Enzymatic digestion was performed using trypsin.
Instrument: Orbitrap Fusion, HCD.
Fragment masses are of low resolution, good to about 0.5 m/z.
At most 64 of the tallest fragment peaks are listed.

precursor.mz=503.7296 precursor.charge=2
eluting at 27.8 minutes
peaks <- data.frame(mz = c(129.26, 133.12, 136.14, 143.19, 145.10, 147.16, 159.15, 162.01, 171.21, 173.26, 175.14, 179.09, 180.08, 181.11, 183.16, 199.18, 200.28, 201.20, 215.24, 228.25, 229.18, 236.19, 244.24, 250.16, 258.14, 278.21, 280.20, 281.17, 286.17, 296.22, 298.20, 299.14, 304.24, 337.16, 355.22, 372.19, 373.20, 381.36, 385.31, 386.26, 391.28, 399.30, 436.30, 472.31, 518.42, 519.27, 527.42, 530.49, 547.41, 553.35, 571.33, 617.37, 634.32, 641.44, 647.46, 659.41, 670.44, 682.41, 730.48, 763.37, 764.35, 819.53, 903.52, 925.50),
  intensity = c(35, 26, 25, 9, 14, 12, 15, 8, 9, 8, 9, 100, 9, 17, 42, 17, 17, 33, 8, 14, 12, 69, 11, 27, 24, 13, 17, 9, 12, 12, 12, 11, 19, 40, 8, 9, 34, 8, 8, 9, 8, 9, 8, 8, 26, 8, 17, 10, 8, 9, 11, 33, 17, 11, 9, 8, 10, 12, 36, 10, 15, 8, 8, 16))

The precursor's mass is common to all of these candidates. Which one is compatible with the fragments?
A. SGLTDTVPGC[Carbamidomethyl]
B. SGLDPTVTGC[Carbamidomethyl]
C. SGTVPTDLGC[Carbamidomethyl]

Answer: B
Matched ions (b and y): 4 for A, 10 for B and 3 for C.

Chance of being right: 0.99
Fragment matches: b2 at 145.10, y1 at 179.09, y2 at 236.19, b3 at 258.14, y3 at 337.16, b4-H2O at 355.22, b4 at 373.20, y4 at 436.30, b6-H2O at 553.35, b6 at 571.33, y6 at 634.32, b7 at 670.44